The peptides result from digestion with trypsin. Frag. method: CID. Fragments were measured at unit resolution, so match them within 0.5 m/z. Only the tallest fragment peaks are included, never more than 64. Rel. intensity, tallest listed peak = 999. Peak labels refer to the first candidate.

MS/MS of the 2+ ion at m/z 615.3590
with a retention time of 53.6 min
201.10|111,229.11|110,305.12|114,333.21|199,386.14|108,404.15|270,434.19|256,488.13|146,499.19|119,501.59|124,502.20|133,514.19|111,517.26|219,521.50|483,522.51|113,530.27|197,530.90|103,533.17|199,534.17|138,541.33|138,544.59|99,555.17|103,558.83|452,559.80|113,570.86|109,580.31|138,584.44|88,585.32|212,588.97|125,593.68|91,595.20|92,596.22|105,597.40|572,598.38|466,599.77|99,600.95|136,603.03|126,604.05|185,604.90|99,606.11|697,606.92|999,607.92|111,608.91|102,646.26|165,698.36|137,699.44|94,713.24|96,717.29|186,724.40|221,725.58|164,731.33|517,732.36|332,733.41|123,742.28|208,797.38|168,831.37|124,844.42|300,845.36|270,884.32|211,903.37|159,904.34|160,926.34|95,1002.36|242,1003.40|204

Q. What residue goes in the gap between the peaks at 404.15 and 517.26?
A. Gap: 113.11 | Match: leucine or isoleucine (L/I) | Residue mass: 113.08

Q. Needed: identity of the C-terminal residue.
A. K, lysine.

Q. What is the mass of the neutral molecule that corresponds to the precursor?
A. Result 1228.703 Da; calc: (m/z − 1.00728) × 2.

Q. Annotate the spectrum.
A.
- 333.21: y3 +SVK
- 404.15: y4 +A
- 517.26: y5 +L
- 731.33: y7 +DV
- 844.42: y8 +L
- 530.27: y10(2+) +SQ
- 558.83: y11(2+) +G
- 386.14: b4
- 499.19: b5 +L
- 713.24: b7 +DV
- 229.11: y2-NH3
- 596.22: b6-H2O
- 606.11: prec-H2O(2+)

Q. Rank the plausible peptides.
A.
  LGSQLDVLASVK, very strong, 99%

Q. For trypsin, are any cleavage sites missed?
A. The peptide contains none.